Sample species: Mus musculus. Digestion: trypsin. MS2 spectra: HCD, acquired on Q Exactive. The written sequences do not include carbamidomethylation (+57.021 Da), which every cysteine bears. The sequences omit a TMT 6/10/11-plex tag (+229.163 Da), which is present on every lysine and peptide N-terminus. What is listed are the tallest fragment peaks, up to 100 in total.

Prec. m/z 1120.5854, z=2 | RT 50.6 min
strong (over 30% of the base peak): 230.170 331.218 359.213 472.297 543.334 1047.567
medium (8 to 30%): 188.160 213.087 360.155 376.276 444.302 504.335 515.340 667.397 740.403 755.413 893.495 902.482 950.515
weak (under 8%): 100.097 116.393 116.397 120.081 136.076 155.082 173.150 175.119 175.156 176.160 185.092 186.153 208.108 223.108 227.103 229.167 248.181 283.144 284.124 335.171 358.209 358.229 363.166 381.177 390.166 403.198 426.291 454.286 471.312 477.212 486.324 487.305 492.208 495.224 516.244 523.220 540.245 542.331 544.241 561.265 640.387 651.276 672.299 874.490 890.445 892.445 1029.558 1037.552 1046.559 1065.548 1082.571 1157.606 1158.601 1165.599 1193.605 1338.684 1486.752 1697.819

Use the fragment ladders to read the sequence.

The precursor ion at m/z 1120.5854 carries charge 2+, so its neutral mass is 2239.156 Da.

Stepping through the y ions from the C-terminus, beginning from water plus a proton (19.018):
y1 376.276: +357.258 = K(+229.16)
y2 504.335: +128.059 = Q
y3 667.397: +163.062 = Y
y5 893.495: +226.098 = possibly E + P
y6 950.515: +57.020 = G
y7 1047.567: +97.052 = P
y9 1338.684: +291.117 = possibly Q + Y
Between the last y ion and the whole peptide (MH+): 901.48 = a gap, not read here

Start at 1.007 (a proton) and follow the b series from the N-terminus:
b1 359.213: +358.206 = E with the terminal +229.16
b2 472.297: +113.084 = L/I
b3 543.334: +71.037 = A
b4 640.387: +97.053 = P
b5 755.413: +115.026 = D
b6 902.482: +147.069 = F
b7 1065.548: +163.066 = Y
b8 1193.605: +128.057 = Q

Sequence with mass gaps: ELAPDFYQPG<gap 226.098>YQK. L is written for L/I.

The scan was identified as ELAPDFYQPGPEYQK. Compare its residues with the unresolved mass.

226.098 Da is PE, whose residues add up to 226.095.
Peptide mass: 2239.157 Da (calculated).

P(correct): 99%
What each peak is: 359.213 b1 | 472.297 b2 | 230.170 tag ion | 543.334 b3 | 1047.567 y7 | 331.218 a1 | 755.413 b5 | 376.276 y1 | 444.302 a2 | 667.397 y3 | 504.335 y2 | 213.087 internal PD | 893.495 y5 | 515.340 a3 | 902.482 b6 | 360.155 internal PDF | 950.515 y6 | 1158.601 y8-NH3 | 1193.605 b8 | 284.124 internal APD | 1065.548 b7 | 136.076 immonium Y | 227.103 internal PE | 120.081 immonium F | 381.177 internal PGPE | 487.305 y2-NH3 | 1037.552 a7 | 185.092 internal PD-CO | 155.082 internal PG | 874.490 a6 | 1157.606 y8-H2O | 1029.558 y7-H2O | 523.220 internal PDFY | 672.299 internal PGPEYQ | 640.387 b4 | 454.286 b2-H2O | 651.276 internal PDFYQ | 486.324 y2-H2O | 544.241 internal PGPEY | 1338.684 y9 | 390.166 internal PEY